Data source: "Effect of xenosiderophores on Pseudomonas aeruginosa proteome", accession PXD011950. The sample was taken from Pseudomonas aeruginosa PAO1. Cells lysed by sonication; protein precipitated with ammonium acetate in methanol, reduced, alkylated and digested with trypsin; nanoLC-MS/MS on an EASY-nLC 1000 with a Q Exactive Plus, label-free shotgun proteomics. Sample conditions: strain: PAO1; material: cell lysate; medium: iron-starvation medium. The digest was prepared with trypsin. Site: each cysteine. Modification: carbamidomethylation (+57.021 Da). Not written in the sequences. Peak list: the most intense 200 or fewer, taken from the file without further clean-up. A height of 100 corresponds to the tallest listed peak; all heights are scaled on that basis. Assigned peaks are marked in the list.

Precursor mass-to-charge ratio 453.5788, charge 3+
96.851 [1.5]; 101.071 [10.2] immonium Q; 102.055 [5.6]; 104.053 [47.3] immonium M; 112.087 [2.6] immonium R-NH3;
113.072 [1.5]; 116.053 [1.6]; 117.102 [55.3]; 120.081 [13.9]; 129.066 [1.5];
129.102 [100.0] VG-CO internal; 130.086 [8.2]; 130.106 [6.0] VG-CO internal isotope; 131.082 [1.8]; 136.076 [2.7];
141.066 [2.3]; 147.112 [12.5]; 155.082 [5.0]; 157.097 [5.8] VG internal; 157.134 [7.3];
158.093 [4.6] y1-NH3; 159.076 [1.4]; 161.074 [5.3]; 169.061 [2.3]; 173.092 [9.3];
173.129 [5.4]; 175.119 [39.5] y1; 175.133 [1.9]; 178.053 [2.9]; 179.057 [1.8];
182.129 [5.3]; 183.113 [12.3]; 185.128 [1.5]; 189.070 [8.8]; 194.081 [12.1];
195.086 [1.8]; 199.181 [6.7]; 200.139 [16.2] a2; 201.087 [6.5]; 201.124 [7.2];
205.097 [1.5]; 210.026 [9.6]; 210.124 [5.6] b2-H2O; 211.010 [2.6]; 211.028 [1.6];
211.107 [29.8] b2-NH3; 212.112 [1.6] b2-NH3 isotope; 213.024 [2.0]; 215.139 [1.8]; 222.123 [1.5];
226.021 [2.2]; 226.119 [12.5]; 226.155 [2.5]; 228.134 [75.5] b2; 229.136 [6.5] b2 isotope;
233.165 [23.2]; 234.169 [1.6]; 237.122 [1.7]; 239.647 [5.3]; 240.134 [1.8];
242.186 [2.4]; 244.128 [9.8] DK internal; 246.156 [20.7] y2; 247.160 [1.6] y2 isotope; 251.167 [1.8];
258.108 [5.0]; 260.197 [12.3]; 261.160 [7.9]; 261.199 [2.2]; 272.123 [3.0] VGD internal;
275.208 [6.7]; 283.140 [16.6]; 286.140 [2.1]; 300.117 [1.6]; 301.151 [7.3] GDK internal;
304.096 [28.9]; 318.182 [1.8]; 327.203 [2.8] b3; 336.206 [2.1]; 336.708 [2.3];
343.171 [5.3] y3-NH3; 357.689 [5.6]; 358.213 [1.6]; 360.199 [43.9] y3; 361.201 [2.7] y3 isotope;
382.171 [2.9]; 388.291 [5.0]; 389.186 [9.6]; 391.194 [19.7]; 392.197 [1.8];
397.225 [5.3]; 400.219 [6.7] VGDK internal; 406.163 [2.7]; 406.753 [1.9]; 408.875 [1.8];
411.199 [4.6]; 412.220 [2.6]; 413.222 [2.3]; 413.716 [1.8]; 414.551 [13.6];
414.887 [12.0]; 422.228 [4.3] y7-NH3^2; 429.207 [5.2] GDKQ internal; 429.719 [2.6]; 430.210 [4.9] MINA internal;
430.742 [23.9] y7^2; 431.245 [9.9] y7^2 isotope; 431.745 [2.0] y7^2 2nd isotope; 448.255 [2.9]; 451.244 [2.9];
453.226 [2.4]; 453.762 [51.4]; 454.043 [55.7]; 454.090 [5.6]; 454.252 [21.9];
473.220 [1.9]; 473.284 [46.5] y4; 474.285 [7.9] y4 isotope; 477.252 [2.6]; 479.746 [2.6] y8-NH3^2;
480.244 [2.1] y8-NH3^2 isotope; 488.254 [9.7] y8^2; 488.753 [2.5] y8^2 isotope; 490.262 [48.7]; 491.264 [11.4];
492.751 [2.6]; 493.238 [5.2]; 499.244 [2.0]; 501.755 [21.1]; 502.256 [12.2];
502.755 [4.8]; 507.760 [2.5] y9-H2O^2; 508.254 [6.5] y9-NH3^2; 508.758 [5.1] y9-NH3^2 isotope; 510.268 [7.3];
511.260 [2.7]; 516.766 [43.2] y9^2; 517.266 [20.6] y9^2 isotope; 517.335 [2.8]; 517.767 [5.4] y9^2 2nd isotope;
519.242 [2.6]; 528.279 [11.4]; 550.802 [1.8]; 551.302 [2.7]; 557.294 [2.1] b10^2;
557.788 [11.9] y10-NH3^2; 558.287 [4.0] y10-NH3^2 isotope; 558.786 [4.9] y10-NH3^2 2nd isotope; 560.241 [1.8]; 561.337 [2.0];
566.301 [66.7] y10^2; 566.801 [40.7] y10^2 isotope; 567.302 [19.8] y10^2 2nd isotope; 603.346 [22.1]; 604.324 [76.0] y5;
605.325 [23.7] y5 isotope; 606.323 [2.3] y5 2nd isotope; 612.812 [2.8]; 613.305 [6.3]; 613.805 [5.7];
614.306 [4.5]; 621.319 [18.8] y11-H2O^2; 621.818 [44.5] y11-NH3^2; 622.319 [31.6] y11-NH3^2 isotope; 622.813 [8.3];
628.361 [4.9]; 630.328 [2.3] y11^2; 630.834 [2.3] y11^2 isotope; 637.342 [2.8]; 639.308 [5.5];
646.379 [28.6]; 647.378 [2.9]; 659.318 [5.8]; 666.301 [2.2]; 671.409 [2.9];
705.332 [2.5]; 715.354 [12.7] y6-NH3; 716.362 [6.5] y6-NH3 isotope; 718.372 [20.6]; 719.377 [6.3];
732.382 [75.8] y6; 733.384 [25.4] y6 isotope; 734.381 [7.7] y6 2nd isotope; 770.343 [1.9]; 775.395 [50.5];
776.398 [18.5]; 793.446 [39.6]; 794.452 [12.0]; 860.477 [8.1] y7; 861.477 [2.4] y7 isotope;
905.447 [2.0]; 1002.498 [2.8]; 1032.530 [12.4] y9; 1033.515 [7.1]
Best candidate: VQVGDKQMINAR, 0.99
Elemental formula: C56H99N19O18S
Intensity explained: 53%
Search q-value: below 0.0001
Order not fixed by the main ion series: none